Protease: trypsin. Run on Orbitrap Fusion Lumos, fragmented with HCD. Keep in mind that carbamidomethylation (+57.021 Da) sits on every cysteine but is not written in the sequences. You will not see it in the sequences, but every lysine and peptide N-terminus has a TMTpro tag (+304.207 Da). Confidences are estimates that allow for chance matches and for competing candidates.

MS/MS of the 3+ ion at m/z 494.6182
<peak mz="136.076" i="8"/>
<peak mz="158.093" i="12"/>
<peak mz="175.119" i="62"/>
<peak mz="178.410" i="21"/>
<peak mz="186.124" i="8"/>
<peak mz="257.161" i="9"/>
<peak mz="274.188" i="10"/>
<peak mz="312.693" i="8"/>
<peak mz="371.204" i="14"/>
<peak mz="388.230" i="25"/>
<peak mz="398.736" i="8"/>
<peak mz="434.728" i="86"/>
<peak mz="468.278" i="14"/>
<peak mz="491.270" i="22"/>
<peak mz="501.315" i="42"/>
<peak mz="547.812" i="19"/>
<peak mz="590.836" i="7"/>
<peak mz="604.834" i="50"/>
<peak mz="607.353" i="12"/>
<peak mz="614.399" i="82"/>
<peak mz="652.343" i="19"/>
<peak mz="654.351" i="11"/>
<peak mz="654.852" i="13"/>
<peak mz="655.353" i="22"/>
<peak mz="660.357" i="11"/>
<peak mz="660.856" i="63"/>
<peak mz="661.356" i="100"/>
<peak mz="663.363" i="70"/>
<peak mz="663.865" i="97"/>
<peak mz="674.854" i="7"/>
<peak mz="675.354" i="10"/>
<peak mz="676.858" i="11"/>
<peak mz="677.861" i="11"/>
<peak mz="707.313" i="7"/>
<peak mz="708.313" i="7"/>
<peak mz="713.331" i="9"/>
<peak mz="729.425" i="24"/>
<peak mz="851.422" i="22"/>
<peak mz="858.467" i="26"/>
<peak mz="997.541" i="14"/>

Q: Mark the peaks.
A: 136.076 [Imm-Y] | 158.093 [y1-NH3] | 175.119 [y1] | 257.161 [y2-NH3] | 274.188 [y2] | 312.693 [b2++] | 371.204 [y3-NH3] | 388.230 [y3] | 434.728 [b4++] | 468.278 [b1] | 491.270 [b5++] | 501.315 [y4] | 547.812 [b6++] | 604.834 [b7++] | 607.353 [b2-NH3] | 614.399 [y5] | 729.425 [y6] | 851.422 [b4-NH3] | 858.467 [y7] | 997.541 [y8-NH3]

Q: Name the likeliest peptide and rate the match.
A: YREDIINVR, secure

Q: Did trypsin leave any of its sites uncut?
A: 1 skipped, after R2.

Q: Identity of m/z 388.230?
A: The m/z 388.230 peak is y3, meaning the last 3 residues (NVR), charge 1+.

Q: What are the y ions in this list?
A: y1, y2, y3, y4, y5, y6 and y7.

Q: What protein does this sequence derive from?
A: Rab GTPase-binding effector protein 1 (RABEP1, Q15276), residues 684 to 692.